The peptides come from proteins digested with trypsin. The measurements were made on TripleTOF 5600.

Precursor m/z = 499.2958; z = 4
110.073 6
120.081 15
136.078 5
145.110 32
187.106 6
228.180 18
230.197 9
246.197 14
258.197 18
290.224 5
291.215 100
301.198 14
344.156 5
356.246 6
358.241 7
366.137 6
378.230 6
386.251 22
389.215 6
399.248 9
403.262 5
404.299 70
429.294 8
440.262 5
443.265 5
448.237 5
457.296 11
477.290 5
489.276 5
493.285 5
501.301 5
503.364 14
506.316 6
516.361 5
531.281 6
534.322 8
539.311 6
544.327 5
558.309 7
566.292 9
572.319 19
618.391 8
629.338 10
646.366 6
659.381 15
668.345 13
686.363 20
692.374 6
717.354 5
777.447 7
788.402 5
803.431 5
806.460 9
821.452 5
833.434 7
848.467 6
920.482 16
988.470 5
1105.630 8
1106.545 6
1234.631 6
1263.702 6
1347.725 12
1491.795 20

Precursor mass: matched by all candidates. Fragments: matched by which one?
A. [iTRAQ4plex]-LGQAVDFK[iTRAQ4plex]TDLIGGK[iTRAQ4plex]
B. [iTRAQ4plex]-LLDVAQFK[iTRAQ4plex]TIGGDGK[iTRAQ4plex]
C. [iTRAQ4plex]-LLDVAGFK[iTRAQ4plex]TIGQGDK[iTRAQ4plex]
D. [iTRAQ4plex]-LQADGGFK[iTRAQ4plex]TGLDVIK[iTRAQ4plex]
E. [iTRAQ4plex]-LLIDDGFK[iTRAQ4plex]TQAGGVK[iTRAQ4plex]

D = [iTRAQ4plex]-LQADGGFK[iTRAQ4plex]TGLDVIK[iTRAQ4plex]. Matched b and y ions by option: 3 for A, 2 for B, 2 for C, 14 for D and 3 for E.

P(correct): 99%
Identified fragments: {"imm F": 120.081, "cleaved tag": 145.110, "a1": 230.197, "b1": 258.197, "y1": 291.215, "b2": 386.251, "y2": 404.299, "a3": 429.294, "b3-17": 440.262, "b3": 457.296, "y3": 503.364, "a4": 544.327, "b4": 572.319, "y4": 618.391, "b5": 629.338, "b6-18": 668.345, "b6": 686.363, "b7": 833.434, "b8": 1105.630, "b10": 1263.702, "b12": 1491.795}